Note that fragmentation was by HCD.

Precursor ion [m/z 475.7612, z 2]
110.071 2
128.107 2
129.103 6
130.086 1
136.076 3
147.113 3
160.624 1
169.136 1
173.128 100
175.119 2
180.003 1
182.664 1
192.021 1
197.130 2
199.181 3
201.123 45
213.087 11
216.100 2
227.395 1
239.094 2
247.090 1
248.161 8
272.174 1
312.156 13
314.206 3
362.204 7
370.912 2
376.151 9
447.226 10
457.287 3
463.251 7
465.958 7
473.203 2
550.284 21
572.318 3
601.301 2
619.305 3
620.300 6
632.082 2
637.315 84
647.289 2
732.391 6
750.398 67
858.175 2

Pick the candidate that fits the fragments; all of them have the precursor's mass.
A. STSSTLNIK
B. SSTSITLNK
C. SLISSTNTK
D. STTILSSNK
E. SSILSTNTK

The answer is C, SLISSTNTK. b and y ion matches: 1 for A, 1 for B, 9 for C, 1 for D and 5 for E.

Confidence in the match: very strong, 99%
Peak identities: 129.103 -> y1-H2O, 130.086 -> y1-NH3, 147.113 -> y1, 173.128 -> a2, 201.123 -> b2, 216.100 -> TN internal, 248.161 -> y2, 314.206 -> b3, 362.204 -> y3, 463.251 -> y4, 550.284 -> y5, 619.305 -> y6-H2O, 637.315 -> y6, 732.391 -> y7-H2O, 750.398 -> y7